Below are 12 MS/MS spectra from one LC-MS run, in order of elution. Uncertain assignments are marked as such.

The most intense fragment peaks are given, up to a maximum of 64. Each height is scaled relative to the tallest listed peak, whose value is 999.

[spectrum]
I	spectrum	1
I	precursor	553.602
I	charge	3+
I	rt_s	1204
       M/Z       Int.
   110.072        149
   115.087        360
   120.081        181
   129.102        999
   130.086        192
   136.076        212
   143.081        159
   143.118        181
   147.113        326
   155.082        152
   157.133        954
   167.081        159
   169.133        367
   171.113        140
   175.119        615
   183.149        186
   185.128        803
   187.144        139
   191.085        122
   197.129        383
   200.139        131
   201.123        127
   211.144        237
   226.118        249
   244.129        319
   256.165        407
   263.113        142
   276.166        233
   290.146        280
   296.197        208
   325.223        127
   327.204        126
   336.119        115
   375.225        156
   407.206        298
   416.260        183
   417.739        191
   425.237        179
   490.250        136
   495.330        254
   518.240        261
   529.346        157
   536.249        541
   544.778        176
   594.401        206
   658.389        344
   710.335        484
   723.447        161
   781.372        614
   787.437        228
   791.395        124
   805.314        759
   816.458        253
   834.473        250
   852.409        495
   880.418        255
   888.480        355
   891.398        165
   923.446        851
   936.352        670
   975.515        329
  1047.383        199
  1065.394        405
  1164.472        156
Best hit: VAKPVVEMDGD[-18.0106]EMTR, about even, 45%; alternatively VAKPVVEMD[-18.0106]GDEMTR, about even, 45%
Same sequence; the site is what is uncertain.
From protein: Isocitrate dehydrogenase [NADP], mitochondrial (IDH2, P48735)
Protein's organism: Homo sapiens
What each peak is, taking the likeliest candidate: 175.119 y1+ +R, 276.166 y2+ +T, 407.206 y3+ +M, 536.249 y4+ +E, 805.314 y7+ +DGD[-18.0106], 936.352 y8+ +M, 1065.394 y9+ +E, 1164.472 y10+ +V, 171.113 b2+ +VA, 495.330 b5+ +KPV, 594.401 b6+ +V, 723.447 b7+ +E, 518.240 y4-H2O+, 1047.383 y9-H2O+, 143.118 a2+, 296.197 int. PVV, 325.223 int. KPV, 425.237 int. PVVE

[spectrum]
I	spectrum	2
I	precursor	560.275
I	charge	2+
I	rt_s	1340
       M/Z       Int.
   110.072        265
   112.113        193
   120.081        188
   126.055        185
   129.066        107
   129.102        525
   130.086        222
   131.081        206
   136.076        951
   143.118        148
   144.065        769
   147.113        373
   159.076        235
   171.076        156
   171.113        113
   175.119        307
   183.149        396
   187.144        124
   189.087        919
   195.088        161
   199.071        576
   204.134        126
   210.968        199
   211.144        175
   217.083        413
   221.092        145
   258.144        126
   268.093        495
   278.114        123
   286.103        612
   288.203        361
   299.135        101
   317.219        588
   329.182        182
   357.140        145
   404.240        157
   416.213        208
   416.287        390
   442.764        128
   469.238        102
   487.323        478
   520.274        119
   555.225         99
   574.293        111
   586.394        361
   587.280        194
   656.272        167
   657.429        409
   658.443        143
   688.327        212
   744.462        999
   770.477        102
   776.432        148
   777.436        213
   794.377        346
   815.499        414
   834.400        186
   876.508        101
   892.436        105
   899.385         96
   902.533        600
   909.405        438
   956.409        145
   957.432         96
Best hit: [+26.0157]-IADGYEQAAR, less likely, 30%
What each peak is: 175.119 y1+ +R, 574.293 y5+, 794.377 y7+ +GY, 909.405 y8+ +D, 211.144 b2+ +[+26.0157]-IA, 112.113 a1+, 183.149 a2+, 136.076 imm. Y

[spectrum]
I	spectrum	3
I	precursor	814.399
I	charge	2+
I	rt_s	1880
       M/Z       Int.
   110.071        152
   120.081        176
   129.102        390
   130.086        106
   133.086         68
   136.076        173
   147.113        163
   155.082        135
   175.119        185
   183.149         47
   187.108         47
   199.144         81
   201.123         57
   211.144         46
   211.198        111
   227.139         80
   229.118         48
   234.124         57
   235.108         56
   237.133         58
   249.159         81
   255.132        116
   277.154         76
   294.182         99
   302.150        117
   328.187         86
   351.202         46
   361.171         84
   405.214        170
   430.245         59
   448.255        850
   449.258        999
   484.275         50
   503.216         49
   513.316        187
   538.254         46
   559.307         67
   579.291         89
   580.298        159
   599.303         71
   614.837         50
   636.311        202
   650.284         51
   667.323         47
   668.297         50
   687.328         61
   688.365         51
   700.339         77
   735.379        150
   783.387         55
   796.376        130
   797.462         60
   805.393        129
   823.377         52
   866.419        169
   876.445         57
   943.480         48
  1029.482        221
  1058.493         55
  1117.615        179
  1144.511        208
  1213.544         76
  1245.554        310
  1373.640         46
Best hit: [+26.0157]-IDKTDYMVGSYGPR, more likely than not, 80%
What each peak is: 175.119 y1+ +R, 579.291 y5+, 636.311 y6+ +G, 735.379 y7+ +V, 866.419 y8+ +M, 1029.482 y9+ +Y, 1144.511 y10+ +D, 1245.554 y11+ +T, 1373.640 y12+ +K, 687.328 y12++, 255.132 b2+ +[+26.0157]-ID, 484.275 b4+ +KT, 599.303 b5+ +D, 227.139 a2+, 805.393 precursor-H2O++, 136.076 imm. Y

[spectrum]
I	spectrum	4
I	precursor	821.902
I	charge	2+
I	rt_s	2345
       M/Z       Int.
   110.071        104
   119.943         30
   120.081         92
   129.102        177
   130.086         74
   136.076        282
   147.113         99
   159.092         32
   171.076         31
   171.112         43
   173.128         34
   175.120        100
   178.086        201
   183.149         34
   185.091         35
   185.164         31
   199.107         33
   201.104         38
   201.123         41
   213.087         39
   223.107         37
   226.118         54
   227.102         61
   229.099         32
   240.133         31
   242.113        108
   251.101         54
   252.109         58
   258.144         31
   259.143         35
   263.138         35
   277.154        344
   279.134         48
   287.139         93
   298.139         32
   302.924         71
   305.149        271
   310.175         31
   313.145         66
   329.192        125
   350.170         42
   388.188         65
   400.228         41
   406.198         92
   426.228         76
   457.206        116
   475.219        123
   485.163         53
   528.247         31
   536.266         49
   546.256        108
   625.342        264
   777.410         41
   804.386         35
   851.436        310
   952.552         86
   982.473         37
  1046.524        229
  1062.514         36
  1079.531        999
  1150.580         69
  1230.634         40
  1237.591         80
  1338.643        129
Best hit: [+42.0106]-YVTSAPMPEPQAPGR, more likely than not, 80%
What each peak is: 175.120 y1+ +R, 329.192 y3+ +PG, 400.228 y4+ +A, 625.342 y6+ +PQ, 851.436 y8+ +PE, 426.228 y8++, 982.473 y9+ +M, 1079.531 y10+ +P, 1150.580 y11+ +A, 1237.591 y12+ +S, 1338.643 y13+ +T, 305.149 b2+ +[+42.0106]-YV, 406.198 b3+ +T, 1062.514 y10-NH3+, 287.139 b2-H2O+, 388.188 b3-H2O+, 475.219 b4-H2O+, 546.256 b5-H2O+, 178.086 a1+, 277.154 a2+, 173.128 int. VT-CO, 199.107 int. PE-CO, 201.104 int. PM-CO, 201.123 int. VT, 226.118 int. PQ, 227.102 int. PE, 229.099 int. PM, 136.076 imm. Y

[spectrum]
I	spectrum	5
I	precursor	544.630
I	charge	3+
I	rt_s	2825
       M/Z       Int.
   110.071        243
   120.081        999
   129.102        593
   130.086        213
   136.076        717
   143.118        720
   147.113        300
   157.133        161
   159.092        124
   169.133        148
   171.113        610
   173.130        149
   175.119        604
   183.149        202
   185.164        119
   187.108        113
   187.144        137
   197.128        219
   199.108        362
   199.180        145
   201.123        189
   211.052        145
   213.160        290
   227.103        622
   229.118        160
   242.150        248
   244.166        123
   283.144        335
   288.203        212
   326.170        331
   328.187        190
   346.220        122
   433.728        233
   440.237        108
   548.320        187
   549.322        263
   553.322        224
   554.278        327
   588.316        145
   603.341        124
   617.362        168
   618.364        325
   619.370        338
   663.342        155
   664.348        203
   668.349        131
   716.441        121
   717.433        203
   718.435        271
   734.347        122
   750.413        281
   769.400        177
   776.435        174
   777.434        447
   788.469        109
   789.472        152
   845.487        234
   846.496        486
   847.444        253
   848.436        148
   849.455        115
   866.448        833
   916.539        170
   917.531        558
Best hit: [+26.0157]-EAVLDVIPTDIHQR, highly likely, 90%
Share of listed intensity explained: 27%
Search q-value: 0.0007
From protein: Fructose-1,6-bisphosphatase 1 (FBP1, P09467)
Protein's organism: Homo sapiens
What each peak is: 175.119 y1+ +R, 440.237 y3+ +HQ, 553.322 y4+ +I, 668.349 y5+ +D, 769.400 y6+ +T, 866.448 y7+ +P, 433.728 y7++, 227.103 b2+ +[+26.0157]-EA, 326.170 b3+ +V, 554.278 b5+ +LD, 848.436 y7-H2O+, 588.316 y10-H2O++, 199.108 a2+, 328.187 int. VLD, 110.071 imm. H

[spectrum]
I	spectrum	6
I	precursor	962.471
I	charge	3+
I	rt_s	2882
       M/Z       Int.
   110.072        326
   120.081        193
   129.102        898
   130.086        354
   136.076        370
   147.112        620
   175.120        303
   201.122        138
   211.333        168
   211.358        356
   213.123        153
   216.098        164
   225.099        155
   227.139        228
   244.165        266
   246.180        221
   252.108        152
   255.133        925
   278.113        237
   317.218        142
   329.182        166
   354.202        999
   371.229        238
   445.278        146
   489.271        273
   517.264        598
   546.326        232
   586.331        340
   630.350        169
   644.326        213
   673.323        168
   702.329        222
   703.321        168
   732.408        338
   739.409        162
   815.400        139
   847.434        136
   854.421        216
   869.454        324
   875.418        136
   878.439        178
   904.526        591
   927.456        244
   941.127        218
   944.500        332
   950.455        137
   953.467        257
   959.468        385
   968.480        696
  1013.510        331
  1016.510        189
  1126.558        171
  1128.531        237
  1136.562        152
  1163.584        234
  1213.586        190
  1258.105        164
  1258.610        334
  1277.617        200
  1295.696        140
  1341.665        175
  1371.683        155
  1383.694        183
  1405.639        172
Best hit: [+26.0157]-LDVYLSHNPAGTSVQNM[+15.9949]FHWTQAVK, highly likely, 90%
Share of listed intensity explained: 58%
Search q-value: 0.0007
From protein: Gastric triacylglycerol lipase (LIPF, P07098)
Protein's organism: Homo sapiens
What each peak is: 147.112 y1+ +K, 246.180 y2+ +V, 317.218 y3+ +A, 445.278 y4+ +Q, 546.326 y5+ +T, 732.408 y6+ +W, 869.454 y7+ +H, 1277.617 y10+ +NM[+15.9949]F, 875.418 y15++, 959.468 y17++ +PA, 1128.531 y20++ +SHN, 255.133 b2+ +[+26.0157]-LD, 354.202 b3+ +V, 517.264 b4+ +Y, 630.350 b5+ +L, 968.480 b8+ +SHN, 1136.562 b10+ +PA, 129.102 y1-H2O+, 130.086 y1-NH3+, 1341.665 y11-CH4SO+, 1258.105 y22-NH3++, 227.139 a2+, 489.271 a4+, 201.122 int. LS, 225.099 int. SH, 252.108 int. HN, 110.072 imm. H, 120.081 imm. F, 136.076 imm. Y, 1258.610 y22-NH3++ isotope

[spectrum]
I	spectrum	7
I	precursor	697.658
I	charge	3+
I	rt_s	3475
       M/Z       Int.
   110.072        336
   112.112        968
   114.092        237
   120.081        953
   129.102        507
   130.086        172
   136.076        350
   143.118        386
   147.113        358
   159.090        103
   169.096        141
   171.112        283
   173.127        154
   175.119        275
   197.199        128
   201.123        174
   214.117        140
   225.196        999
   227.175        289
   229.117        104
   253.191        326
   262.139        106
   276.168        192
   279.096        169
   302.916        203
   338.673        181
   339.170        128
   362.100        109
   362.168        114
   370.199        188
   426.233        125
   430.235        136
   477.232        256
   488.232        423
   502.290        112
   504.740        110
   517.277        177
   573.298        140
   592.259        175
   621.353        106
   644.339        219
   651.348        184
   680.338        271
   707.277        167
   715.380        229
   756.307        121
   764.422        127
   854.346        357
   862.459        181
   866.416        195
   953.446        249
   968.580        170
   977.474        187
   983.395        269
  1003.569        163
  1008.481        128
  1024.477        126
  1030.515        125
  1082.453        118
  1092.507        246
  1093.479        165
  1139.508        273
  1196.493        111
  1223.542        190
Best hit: [+27.9949]-ILNNGHAFNVEFDDSQDK, more likely than not, 70%
What each peak is: 147.113 y1+ +K, 262.139 y2+ +D, 477.232 y4+ +SQ, 592.259 y5+ +D, 707.277 y6+ +D, 854.346 y7+ +F, 983.395 y8+ +E, 1082.453 y9+ +V, 1196.493 y10+ +N, 339.170 b6++, 129.102 y1-H2O+, 130.086 y1-NH3+, 114.092 a1+, 227.175 a2+, 110.072 imm. H, 120.081 imm. F

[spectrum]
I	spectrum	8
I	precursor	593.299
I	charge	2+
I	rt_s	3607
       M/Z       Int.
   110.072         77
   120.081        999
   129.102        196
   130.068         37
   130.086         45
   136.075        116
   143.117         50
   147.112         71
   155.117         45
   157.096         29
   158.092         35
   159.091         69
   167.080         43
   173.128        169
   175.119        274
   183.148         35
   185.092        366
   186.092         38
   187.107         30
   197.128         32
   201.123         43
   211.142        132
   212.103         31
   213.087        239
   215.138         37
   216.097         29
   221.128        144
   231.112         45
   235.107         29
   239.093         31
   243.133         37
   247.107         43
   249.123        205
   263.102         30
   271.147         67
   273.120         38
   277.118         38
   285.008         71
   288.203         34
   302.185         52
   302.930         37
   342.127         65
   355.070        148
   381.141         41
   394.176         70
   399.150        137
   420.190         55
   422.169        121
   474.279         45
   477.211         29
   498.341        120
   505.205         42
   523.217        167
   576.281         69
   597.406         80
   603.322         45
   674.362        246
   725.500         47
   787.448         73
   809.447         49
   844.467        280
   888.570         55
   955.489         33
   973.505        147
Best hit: [+26.0157]-DAEGIAEWLR, more likely than not, 80%
What each peak is: 175.119 y1+ +R, 288.203 y2+ +L, 474.279 y3+ +W, 603.322 y4+ +E, 674.362 y5+ +A, 787.448 y6+ +I, 844.467 y7+ +G, 973.505 y8+ +E, 213.087 b2+ +[+26.0157]-DA, 342.127 b3+ +E, 399.150 b4+ +G, 158.092 y1-NH3+, 955.489 y8-H2O+, 381.141 b4-H2O+, 185.092 a2+, 159.091 imm. W

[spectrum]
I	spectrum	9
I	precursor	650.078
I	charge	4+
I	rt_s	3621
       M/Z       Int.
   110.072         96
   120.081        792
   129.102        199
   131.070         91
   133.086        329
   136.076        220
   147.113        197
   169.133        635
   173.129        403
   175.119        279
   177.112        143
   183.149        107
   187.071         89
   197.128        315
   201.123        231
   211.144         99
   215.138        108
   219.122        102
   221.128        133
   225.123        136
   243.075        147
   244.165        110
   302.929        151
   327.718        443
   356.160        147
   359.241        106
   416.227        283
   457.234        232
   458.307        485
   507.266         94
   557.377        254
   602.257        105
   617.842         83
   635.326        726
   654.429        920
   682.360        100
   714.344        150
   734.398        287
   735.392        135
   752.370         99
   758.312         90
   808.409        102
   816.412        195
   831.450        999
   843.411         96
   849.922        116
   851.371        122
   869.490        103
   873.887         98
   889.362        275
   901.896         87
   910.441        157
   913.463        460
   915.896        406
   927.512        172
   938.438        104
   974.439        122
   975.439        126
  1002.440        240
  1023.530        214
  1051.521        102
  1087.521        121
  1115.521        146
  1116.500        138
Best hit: TFSHELSDFGLESTAGEIPVVAIR plus a sodium ion in place of a proton (+21.982 Da), site not determined, about even, 40%
What each peak is: 175.119 y1+ +R, 359.241 y3+ +AI, 458.307 y4+ +V, 557.377 y5+ +V, 654.429 y6+ +P, 327.718 y6++, 617.842 y12++, 682.360 y13++ +E, 602.257 b5+, 915.896 b17++, 221.128 a2+, 110.072 imm. H, 120.081 imm. F

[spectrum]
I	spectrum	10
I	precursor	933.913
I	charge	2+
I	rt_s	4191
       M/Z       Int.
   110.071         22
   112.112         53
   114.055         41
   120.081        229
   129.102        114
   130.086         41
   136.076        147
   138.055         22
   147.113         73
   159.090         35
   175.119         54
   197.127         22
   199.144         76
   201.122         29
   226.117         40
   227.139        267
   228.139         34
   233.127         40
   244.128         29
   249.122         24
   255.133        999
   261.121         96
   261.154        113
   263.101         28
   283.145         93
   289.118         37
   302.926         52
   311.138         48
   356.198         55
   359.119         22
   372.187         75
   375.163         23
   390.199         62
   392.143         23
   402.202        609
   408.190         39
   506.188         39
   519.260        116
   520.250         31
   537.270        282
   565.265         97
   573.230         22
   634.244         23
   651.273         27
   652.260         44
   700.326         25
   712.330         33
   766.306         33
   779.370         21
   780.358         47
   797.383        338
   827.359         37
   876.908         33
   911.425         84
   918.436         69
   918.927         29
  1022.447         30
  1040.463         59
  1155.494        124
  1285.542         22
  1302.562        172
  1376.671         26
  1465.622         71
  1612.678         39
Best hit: [+26.0157]-IDFYFDENPYFENK, highly likely, 90%
Share of listed intensity explained: 86%
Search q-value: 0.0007
What each peak is: 147.113 y1+ +K, 261.154 y2+ +N, 390.199 y3+ +E, 537.270 y4+ +F, 700.326 y5+ +Y, 797.383 y6+ +P, 911.425 y7+ +N, 1040.463 y8+ +E, 1155.494 y9+ +D, 1302.562 y10+ +F, 1465.622 y11+ +Y, 1612.678 y12+ +F, 255.133 b2+ +[+26.0157]-ID, 402.202 b3+ +F, 565.265 b4+ +Y, 712.330 b5+ +F, 827.359 b6+ +D, 129.102 y1-H2O+, 130.086 y1-NH3+, 244.128 y2-NH3+, 372.187 y3-H2O+, 519.260 y4-H2O+, 779.370 y6-H2O+, 780.358 y6-NH3+, 1022.447 y8-H2O+, 1285.542 y10-NH3+, 112.112 a1+, 227.139 a2+, 233.127 int. PY-CO, 261.121 int. PY, 263.101 int. DF, 283.145 int. FY-CO, 311.138 int. FY, 359.119 int. DEN, 375.163 int. NPY, 392.143 int. FDE, 408.190 int. PYF, 506.188 int. FDEN, 573.230 int. DFYF, 651.273 int. PYFEN, 120.081 imm. F, 136.076 imm. Y

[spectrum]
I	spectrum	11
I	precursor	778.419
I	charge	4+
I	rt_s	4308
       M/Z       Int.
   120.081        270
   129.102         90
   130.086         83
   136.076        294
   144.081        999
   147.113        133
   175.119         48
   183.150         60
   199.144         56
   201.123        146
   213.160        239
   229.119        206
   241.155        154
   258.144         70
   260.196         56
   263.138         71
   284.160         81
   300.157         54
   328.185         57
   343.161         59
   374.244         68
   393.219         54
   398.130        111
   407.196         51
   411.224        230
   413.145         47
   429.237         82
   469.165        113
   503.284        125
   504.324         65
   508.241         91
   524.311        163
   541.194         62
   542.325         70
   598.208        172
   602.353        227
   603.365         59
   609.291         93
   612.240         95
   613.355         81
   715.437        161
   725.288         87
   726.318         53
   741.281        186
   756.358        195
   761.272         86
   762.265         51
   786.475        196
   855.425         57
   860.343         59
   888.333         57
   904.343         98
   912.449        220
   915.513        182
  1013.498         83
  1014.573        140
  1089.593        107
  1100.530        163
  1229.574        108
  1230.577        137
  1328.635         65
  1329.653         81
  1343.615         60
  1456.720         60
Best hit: [+26.0157]-TLSTIATSTDAASVVHSTDLVVEAIVENLK, about even, 40%
What each peak is: 147.113 y1+ +K, 260.196 y2+ +L, 374.244 y3+ +N, 503.284 y4+ +E, 602.353 y5+ +V, 715.437 y6+ +I, 786.475 y7+ +A, 915.513 y8+ +E, 1014.573 y9+ +V, 241.155 b2+ +[+26.0157]-TL, 328.185 b3+ +S, 429.237 b4+ +T, 542.325 b5+ +I, 613.355 b6+ +A, 129.102 y1-H2O+, 130.086 y1-NH3+, 411.224 b4-H2O+, 524.311 b5-H2O+, 213.160 a2+, 258.144 int. ASV, 300.157 int. VEA, 343.161 int. VEN

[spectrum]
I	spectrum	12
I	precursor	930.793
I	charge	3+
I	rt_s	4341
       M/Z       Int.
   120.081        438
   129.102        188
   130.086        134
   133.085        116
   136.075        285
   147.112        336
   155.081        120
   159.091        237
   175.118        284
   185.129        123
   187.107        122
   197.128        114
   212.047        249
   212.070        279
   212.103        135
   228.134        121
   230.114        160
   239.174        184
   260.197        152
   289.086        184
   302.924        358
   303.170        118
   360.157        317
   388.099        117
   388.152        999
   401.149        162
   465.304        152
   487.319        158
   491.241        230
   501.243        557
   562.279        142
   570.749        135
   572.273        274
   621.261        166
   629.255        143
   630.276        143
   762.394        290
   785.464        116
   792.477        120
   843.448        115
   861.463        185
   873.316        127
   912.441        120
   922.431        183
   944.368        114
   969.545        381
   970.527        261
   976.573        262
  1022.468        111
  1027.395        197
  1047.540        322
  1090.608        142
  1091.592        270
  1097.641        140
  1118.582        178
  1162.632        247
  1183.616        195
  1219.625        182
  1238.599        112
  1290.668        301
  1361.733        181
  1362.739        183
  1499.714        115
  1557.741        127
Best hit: [+26.0157]-MQDLDEDATLTQLATAWVSLATGGEK, highly likely, 85%
Share of listed intensity explained: 29%
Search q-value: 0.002
From protein: Coatomer subunit epsilon (COPE, O14579)
Protein's organism: Homo sapiens
What each peak is: 147.112 y1+ +K, 491.241 y5+, 562.279 y6+ +A, 762.394 y8+ +SL, 861.463 y9+ +V, 1047.540 y10+ +W, 1118.582 y11+ +A, 1219.625 y12+ +T, 1290.668 y13+ +A, 401.149 b3+ +[+26.0157]-MQD, 629.255 b5+ +LD, 873.316 b7+ +ED, 944.368 b8+ +A, 129.102 y1-H2O+, 130.086 y1-NH3+, 843.448 y9-H2O+, 1027.395 b9-H2O+, 212.103 int. ATG-H2O, 230.114 int. ATG, 159.091 imm. W

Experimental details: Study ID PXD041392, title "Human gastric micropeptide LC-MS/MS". The sample was obtained from Homo sapiens. The study seeks to identify noncanonical micropeptides translated from small open reading frames, including those from noncoding RNAs, using a large predicted-ORF reference library and ultrafiltration-enriched tandem mass spectrometry. Samples include normal gastric tissue, gastric cancer tissue and gastric cancer cell lines; detected peptides were further studied by CRISPR screening for roles in cell proliferation. Sample conditions: extract: 3-10 kDa ultrafiltration fraction. Digestion of the proteins employed trypsin. For these measurements the instrument was Orbitrap Fusion Lumos and fragmentation was done by HCD.